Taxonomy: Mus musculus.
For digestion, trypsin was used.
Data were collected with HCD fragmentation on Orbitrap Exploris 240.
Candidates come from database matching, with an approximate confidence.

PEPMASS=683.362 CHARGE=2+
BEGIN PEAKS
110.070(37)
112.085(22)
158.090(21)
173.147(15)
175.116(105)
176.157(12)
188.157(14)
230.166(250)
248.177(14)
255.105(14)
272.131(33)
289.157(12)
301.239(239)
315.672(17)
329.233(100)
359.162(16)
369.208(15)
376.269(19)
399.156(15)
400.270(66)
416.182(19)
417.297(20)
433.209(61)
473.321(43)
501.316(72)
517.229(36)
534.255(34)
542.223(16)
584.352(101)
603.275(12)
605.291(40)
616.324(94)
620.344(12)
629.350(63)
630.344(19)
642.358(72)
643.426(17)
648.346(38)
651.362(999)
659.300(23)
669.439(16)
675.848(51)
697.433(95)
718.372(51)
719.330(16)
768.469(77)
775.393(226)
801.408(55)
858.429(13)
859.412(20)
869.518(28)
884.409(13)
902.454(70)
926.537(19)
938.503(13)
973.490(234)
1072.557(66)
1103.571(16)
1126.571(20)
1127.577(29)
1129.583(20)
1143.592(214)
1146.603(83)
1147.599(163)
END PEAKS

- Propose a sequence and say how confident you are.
  (+229.16)-VATM(+15.99)LATGSNR
ID confidence: 0.99

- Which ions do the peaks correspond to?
  imm. R-NH3 (112.085), y1-NH3 (158.090), y1 (175.116), whole tag (230.166), y2-NH3 (272.131), y2 (289.157), a1 (301.239), b1 (329.233), y3-NH3 (359.162), b2 (400.270), y4-NH3 (416.182), y4 (433.209), a3 (473.321), b3 (501.316), y5-NH3 (517.229), y5 (534.255), b4-CH4SO (584.352), y6 (605.291), b4-H2O (630.344), b4 (648.346), precursor-CH4SO++ (651.362), b5-CH4SO (697.433), y7 (718.372), b6-CH4SO (768.469), y8-CH4SO (801.408), b7-CH4SO (869.518), y9-CH4SO (902.454), b8-CH4SO (926.537), y10-CH4SO (973.490)

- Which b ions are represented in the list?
  b1, b2, b3 and b4.

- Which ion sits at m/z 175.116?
  That peak, m/z 175.116, is y1: the last residue (R), charge 1+.

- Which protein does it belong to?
  Growth hormone-inducible transmembrane protein (Ghitm, Q91VC9), residues 334 to 344.

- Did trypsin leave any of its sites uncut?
  The peptide contains none.